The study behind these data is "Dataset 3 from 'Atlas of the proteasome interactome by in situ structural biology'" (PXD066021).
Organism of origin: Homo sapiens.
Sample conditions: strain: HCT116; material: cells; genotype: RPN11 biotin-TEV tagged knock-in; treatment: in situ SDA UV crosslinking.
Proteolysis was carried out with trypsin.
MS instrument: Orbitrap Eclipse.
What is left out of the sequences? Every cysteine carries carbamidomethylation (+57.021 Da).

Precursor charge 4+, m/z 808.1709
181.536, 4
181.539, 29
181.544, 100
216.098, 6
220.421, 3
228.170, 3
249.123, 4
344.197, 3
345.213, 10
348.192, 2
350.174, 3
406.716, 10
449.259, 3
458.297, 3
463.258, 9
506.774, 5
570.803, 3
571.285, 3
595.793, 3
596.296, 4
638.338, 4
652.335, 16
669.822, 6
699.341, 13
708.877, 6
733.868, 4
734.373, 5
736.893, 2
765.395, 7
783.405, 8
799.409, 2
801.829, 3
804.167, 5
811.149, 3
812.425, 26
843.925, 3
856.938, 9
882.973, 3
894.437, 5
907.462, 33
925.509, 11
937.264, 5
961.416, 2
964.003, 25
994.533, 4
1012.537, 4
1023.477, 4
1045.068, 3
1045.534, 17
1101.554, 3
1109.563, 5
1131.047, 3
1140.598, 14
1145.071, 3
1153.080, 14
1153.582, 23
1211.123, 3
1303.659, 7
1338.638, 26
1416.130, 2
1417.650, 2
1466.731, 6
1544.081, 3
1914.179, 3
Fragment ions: 345.213 y_3 | 458.297 y_4 | 765.395 y_6 | 894.437 y_7 | 1023.477 y_8 | 1338.638 y_11 | 669.822 y_11++ | 1466.731 y_12 | 733.868 y_12++ | 783.405 y_13++ | 856.938 y_14++ | 907.462 y_15++ | 964.003 y_16++ | 1045.534 y_17++ | 1109.563 y_18++ | 1153.080 y_19++ | 571.285 b_5 | 699.341 b_6 | 350.174 b_6++ | 812.425 b_7 | 406.716 b_7++ | 925.509 b_8 | 463.258 b_8++ | 1012.537 b_9 | 506.774 b_9++ | 1140.598 b_10 | 570.803 b_10++ | 1303.659 b_11 | 652.335 b_11++ | 708.877 b_12++ | 994.533 b_9-H2O | 216.098 int SQ | 228.170 int VK | 249.123 int TF | 348.192 int TFV | 734.373 y_12++ 13C | 1153.582 y_19++ 13C
ID: GRDLEQILSQYITFVKPAFEEFCLPTK
Match probability: 99%
Mods: only the fixed ones
Calculated mass: 3228.6529 Da
Share of listed intensity explained: 64%
Cleavages seen: 17 of 26
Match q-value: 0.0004
Organism: Homo sapiens
Residues the ladder does not order: G1-E5, P17-F19, F22-C23, P25-K27